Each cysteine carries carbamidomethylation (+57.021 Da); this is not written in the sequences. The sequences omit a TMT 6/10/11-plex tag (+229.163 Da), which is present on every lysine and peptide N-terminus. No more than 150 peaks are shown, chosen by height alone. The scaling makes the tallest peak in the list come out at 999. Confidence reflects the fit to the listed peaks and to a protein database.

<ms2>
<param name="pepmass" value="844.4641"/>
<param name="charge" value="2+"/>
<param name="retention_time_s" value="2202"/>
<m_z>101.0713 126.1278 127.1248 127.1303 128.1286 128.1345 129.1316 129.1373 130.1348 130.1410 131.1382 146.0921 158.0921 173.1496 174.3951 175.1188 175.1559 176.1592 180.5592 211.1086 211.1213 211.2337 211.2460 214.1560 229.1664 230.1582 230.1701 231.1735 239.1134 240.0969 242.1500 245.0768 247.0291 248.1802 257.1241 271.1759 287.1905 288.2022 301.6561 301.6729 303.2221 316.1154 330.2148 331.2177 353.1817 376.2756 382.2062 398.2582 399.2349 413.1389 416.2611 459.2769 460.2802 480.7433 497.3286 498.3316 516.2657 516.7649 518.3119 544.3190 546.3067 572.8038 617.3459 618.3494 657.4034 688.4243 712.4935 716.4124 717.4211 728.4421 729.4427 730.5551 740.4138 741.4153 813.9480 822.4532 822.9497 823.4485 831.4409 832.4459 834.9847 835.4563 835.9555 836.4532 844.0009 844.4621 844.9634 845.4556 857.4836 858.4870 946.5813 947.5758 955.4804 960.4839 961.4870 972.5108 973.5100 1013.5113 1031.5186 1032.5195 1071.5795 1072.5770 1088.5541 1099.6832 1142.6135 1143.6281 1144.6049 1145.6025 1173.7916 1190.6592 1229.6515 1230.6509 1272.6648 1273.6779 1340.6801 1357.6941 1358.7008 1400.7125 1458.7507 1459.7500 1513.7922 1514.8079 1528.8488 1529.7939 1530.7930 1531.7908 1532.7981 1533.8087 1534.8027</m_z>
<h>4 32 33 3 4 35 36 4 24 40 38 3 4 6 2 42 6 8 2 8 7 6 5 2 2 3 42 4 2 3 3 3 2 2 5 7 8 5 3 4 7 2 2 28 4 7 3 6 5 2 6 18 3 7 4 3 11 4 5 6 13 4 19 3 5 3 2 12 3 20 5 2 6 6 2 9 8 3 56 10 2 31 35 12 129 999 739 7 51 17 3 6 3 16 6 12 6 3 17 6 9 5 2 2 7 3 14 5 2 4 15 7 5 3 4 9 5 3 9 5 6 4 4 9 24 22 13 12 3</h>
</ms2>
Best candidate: TQSAVDEALQQIR
Reliability: very strong
Mods: only the fixed ones; Chemical formula: C68[13C]4H123N20[15N]O25; Monoisotopic mass: 1686.9104 Da; Precursor mass error: +2.0 ppm; Backbone bonds with an ion: 12 of 12; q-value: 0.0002; Protein match: Oxidoreductase (DQK91_10765, A0A6P1ZH03); Organism: Oceanidesulfovibrio marinus; Order not fixed by the main ion series: none
Fragment assignments: y1 (175.1188), y2 (288.2022), y3 (416.2611), y4 (544.3190), y5 (657.4034), y6 (728.4421), y7 (857.4836), y8 (972.5108), y9 (1071.5795), y10 (1142.6135), y11 (1229.6515), y12 (1357.6941), b1 (331.2177), b2 (459.2769), b3 (546.3067), b4 (617.3459), b5 (716.4124), b6 (831.4409), b7 (960.4839), b8 (1031.5186), b9 (1144.6049), b10 (1272.6648), b11 (1400.7125), b12 (1513.7922), y1-NH3 (158.0921), y2-NH3 (271.1759), y3-NH3 (399.2349), y8-NH3 (955.4804), y12-NH3 (1340.6801), b8-H2O (1013.5113), a1 (303.2221), a3 (518.3119), precursor-H2O++ (835.4563), precursor-NH3++ (835.9555), precursor++ (844.4621), internal LQ-CO (214.1560), internal LQ (242.1500), internal DE (245.0768), internal QQ (257.1241), internal DEA (316.1154), immonium Q (101.0713), tag ion (230.1701), reporter ion (126.1278), reporter ion (127.1248), reporter ion (127.1303), reporter ion (128.1286), reporter ion (128.1345), reporter ion (129.1316), reporter ion (129.1373), reporter ion (130.1348), reporter ion (130.1410), reporter ion (131.1382), tag ion isotope (231.1735), b2 isotope (460.2802), b4 isotope (618.3494), b5 isotope (717.4211), y6 isotope (729.4427), b6 isotope (832.4459), precursor-NH3++ isotope (836.4532), precursor++ isotope (844.9634), y7 isotope (858.4870), b7 isotope (961.4870), y8 isotope (973.5100), b8 isotope (1032.5195), y9 isotope (1072.5770), b9 isotope (1145.6025), y11 isotope (1230.6509), b10 isotope (1273.6779), y12 isotope (1358.7008), b12 isotope (1514.8079)

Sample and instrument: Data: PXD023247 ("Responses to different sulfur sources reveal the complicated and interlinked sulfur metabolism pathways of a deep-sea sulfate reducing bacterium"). Species sampled: Oceanidesulfovibrio marinus. Conditions of this sample: run type: fraction series; strain: CS1; material: cells. Protein cleavage by trypsin. Instrument used: Q Exactive Plus. Fragmentation used: HCD.